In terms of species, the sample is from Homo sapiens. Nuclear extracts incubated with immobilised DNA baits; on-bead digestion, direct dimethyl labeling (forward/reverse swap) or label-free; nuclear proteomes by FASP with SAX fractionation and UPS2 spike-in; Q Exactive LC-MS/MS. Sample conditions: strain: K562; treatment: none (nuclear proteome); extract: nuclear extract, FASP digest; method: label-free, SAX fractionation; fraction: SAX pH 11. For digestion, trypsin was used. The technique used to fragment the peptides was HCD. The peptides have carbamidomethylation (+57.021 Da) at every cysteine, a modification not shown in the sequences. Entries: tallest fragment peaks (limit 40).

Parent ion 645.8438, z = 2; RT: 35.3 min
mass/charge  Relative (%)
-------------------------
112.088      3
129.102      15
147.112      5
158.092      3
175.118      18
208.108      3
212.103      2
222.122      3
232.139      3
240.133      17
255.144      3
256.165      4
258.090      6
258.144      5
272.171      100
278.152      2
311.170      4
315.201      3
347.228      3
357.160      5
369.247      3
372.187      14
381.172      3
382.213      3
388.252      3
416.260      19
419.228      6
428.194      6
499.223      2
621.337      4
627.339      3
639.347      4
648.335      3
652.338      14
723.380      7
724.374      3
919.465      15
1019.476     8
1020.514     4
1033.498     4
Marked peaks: 175.118 is y1, 272.171 is y2, 652.338 is y6, 723.380 is y7, 258.144 is b2, 372.187 is b3, 639.347 is b6, 158.092 is y1-NH3, 255.144 is y2-NH3, 240.133 is b2-H2O, 621.337 is b6-H2O, 311.170 is b6-H2O(2+), 212.103 is NP internal, 112.088 is imm R-NH3
Rank 1: EKNPVAPAPDPR
Confidence: confident
Mods: none
Taxon: Homo sapiens
Measured neutral mass: 1289.673 Da